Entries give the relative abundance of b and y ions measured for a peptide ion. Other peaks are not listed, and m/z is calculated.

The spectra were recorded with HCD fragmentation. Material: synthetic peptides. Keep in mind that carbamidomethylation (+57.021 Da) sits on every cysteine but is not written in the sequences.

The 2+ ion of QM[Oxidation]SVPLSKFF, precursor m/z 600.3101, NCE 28
166.09(8) <y1>;
276.10(12) <b2>;
313.15(23) <y2>;
363.13(5) <b3>;
369.71(14) <y6++>;
419.25(2) <y7++>;
441.25(12) <y3>;
462.20(12) <b4>;
517.77(5) <b9++>;
528.28(14) <y4>;
641.37(2) <y5>;
672.34(3) <b6>;
738.42(100) <y6>;
837.49(4) <y7>;
887.47(2) <b8>;
924.52(11) <y8>

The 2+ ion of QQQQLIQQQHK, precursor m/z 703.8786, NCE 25
147.11(15) <y1>;
257.12(60) <b2>;
284.17(27) <y2>;
385.18(31) <b3>;
412.23(21) <y3>;
513.24(10) <b4>;
540.29(31) <y4>;
575.82(28) <y9++>;
626.33(13) <b5>;
630.83(24) <b10++>;
639.85(13) <y10++>;
668.35(100) <y5>;
739.41(21) <b6>;
781.43(84) <y6>;
867.47(7) <b7>;
894.52(49) <y7>;
1022.57(32) <y8>;
1123.59(4) <b9>;
1150.63(48) <y9>

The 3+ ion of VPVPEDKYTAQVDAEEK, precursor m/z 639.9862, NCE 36
147.11(15) <y1>;
197.13(100) <b2>;
276.16(24) <y2>;
296.20(13) <b3>;
405.20(6) <y3>;
476.24(33) <y4>;
591.26(31) <y5>;
641.32(5) <y11++>;
690.33(28) <y6>;
698.83(12) <y12++>;
763.35(6) <y13++>;
811.88(68) <y14++>;
818.39(15) <y7>;
861.42(8) <y15++>;
889.43(28) <y8>;
990.47(39) <y9>;
1153.54(33) <y10>;
1281.63(6) <y11>;
1396.66(7) <y12>

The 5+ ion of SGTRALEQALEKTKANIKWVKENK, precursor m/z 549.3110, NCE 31
131.08(4) <y2++>;
145.06(21) <b2>;
147.11(49) <y1>;
237.13(5) <b5++>;
261.16(32) <y2>;
293.67(16) <b6++>;
358.19(23) <b7++>;
390.20(10) <y3>;
402.22(17) <y6++>;
410.57(3) <y10+++>;
422.22(26) <b8++>;
457.74(13) <b9++>;
466.27(10) <y7++>;
473.25(29) <b5>;
486.95(7) <y12+++>;
518.29(31) <y4>;
522.81(7) <y8++>;
529.65(22) <y13+++>;
572.66(23) <y14+++>;
579.84(5) <y9++>;
586.33(71) <b6>;
610.36(63) <y15+++>;
615.35(16) <y10++>;
617.36(26) <y5>;
634.04(100) <y16+++>;
647.37(6) <b18+++>;
676.72(25) <y17+++>;
679.40(12) <y11++>;
715.37(67) <b7>;
719.74(9) <y18+++>;
729.92(23) <y12++>;
793.97(17) <y13++>;
803.44(39) <y6>;
843.43(16) <b8>;
858.49(14) <y14++>;
914.47(14) <b9>;
931.54(8) <y7>

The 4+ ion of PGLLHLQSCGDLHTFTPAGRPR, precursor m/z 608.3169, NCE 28
155.08(26) <b2>;
175.12(9) <y1>;
259.66(9) <b5++>;
268.17(51) <b3>;
272.17(6) <y2>;
316.20(7) <b6++>;
327.20(18) <y6++>;
377.72(7) <y7++>;
380.23(23) <b7++>;
380.54(46) <y10+++>;
381.25(25) <b4>;
418.24(80) <y11+++>;
451.25(34) <y8++>;
456.58(6) <y12+++>;
475.58(9) <y13+++>;
476.91(5) <b13+++>;
501.78(96) <y9++>;
510.59(5) <b14+++>;
518.31(46) <b5>;
528.93(12) <y14+++>;
532.27(8) <b10++>;
557.94(13) <y15+++>;
570.31(72) <y10++>;
589.78(37) <b11++>;
593.29(18) <b16+++>;
600.63(18) <y16+++>;
626.85(33) <y11++>;
631.39(25) <b6>;
638.32(48) <y17+++>;
646.33(12) <b12++>;
653.38(16) <y6>;
684.01(100) <y18+++>;
712.87(25) <y13++>;
714.86(14) <b13++>;
720.37(5) <b20+++>;
721.70(27) <y19+++>;
759.40(15) <y20+++>;
765.38(10) <b14++>;
778.40(44) <y21+++>;
792.89(16) <y14++>;
836.40(55) <y15++>;
900.43(25) <y16++>;
956.98(9) <y17++>;
1178.56(24) <b11>;
1291.65(12) <b12>

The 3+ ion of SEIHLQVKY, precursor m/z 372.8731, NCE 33
182.08(100) <y1>;
217.08(25) <b2>;
310.18(60) <y2>;
394.23(50) <y6++>;
409.24(18) <y3>;
450.77(8) <y7++>;
467.22(10) <b4>;
515.29(13) <y8++>;
537.30(9) <y4>;
650.39(25) <y5>;
787.45(13) <y6>

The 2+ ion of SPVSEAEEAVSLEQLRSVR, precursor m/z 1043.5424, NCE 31
175.12(100) <y1>;
185.09(12) <b2>;
274.19(9) <y2>;
284.16(48) <b3>;
361.22(16) <y3>;
371.19(10) <b4>;
500.24(13) <b5>;
571.27(26) <b6>;
629.37(47) <y11++>;
693.89(54) <y12++>;
700.31(29) <b7>;
758.46(44) <y6>;
793.93(92) <y14++>;
829.36(39) <b8>;
858.45(12) <y15++>;
900.39(30) <b9>;
951.50(48) <y17++>;
999.46(15) <b10>;
1087.62(16) <y9>;
1257.73(16) <y11>

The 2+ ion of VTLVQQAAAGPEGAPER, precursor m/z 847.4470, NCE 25
175.12(4) <y1>;
201.12(5) <b2>;
304.16(1) <y2>;
314.21(22) <b3>;
401.21(47) <y3>;
413.28(23) <b4>;
442.22(1) <y9++>;
472.25(6) <y4>;
513.25(1) <y11++>;
529.27(14) <y5>;
541.33(12) <b5>;
577.28(2) <y12++>;
641.31(12) <y13++>;
658.32(4) <y6>;
669.39(13) <b6>;
690.85(7) <y14++>;
740.43(19) <b7>;
747.39(7) <y15++>;
755.37(34) <y7>;
797.91(2) <y16++>;
811.47(17) <b8>;
812.39(100) <y8>;
882.50(22) <b9>;
883.43(55) <y9>;
939.53(9) <b10>;
954.46(55) <y10>;
1025.50(44) <y11>;
1036.58(1) <b11>;
1153.56(30) <y12>;
1165.62(2) <b12>;
1222.64(1) <b13>;
1281.62(32) <y13>;
1293.68(7) <b14>;
1380.69(6) <y14>;
1493.77(1) <y15>;
1519.78(1) <b16>

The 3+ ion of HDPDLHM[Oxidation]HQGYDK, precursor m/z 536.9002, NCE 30
147.11(28) <y1>;
253.09(100) <b2>;
262.14(12) <y2>;
358.16(10) <b6++>;
465.17(29) <b4>;
482.22(9) <y4>;
572.76(25) <y9++>;
578.26(9) <b5>;
678.80(31) <y11++>;
731.79(7) <b12++>;
736.32(8) <y12++>;
747.34(11) <y6>;
894.38(9) <y7>

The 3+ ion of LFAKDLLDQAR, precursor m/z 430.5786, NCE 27
175.12(7) <y1>;
245.12(3) <y4++>;
246.16(14) <y2>;
261.16(15) <b2>;
301.67(2) <y5++>;
332.20(1) <b3>;
344.71(1) <b6++>;
374.21(41) <y3>;
458.76(1) <b8++>;
460.29(1) <b4>;
479.77(49) <y8++>;
489.24(98) <y4>;
515.29(83) <y9++>;
558.31(1) <b10++>;
575.32(13) <b5>;
588.82(100) <y10++>;
602.33(36) <y5>;
688.40(31) <b6>;
715.41(22) <y6>;
801.49(2) <b7>;
830.44(74) <y7>;
916.51(1) <b8>;
958.53(8) <y8>;
1029.57(2) <y9>